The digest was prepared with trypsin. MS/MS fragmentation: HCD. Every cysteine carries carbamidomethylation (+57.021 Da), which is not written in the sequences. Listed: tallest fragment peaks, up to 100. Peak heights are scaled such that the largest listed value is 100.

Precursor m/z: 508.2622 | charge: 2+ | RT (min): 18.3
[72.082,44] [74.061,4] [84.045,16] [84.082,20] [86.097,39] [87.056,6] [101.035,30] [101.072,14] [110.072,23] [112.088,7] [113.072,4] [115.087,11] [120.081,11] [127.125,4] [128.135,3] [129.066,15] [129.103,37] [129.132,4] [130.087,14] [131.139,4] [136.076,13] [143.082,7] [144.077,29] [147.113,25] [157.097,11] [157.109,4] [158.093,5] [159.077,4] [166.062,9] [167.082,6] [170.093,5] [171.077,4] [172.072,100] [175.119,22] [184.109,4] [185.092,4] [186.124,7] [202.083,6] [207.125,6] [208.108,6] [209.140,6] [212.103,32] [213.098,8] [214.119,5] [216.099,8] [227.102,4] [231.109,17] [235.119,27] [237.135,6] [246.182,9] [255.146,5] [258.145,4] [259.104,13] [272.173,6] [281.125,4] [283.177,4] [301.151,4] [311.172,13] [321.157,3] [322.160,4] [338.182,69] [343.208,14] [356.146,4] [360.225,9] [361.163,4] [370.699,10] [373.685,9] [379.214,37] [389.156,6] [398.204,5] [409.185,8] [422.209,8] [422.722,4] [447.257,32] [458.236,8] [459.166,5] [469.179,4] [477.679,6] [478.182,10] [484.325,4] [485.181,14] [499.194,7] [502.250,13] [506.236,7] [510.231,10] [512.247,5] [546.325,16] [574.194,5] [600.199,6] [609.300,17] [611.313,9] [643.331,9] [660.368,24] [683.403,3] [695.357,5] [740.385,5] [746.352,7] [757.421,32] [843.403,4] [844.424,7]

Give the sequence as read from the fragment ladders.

Neutral mass 1014.510 Da (precursor m/z 508.2622, 2+).

y ladder as read from the C-terminus, with water plus a proton (19.018) as the base:
y1 147.113: +128.095 = K
y2 246.182: +99.069 = V
y3 360.225: +114.043 = N
y4 447.257: +87.032 = S
y5 546.325: +99.068 = V
y6 660.368: +114.043 = N
y7 757.421: +97.053 = P
Difference between MH+ and the last y ion: 258.10 = tentatively E + E

From a start of one proton (1.007), the b ions read from the N-terminal end:
b1 101.035: +100.028 = G with the terminal +43.01
b2 172.072: +71.037 = A
b3 259.104: +87.032 = S

The matched peptide is [Carbamyl]-GASPNVSNVK, calculated mass 1014.509 Da.

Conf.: 99%
Fragment matches:
b2: 172.072
Imm-V: 72.082
y7 2+: 379.214
y1-H2O: 129.103
y7: 757.421
y4: 447.257
b1: 101.035
a2: 144.077
y1: 147.113
y6: 660.368
Imm-K-NH3: 84.082
a3: 231.109
y5: 546.325
y1-NH3: 130.087
int PNV: 311.172
b3: 259.104
y7-NH3 2+: 370.699
y2: 246.182
int PNVSNV: 611.313
y3: 360.225
Imm-N: 87.056
int PNVSN: 512.247
int SPNV: 398.204
int NVS: 301.151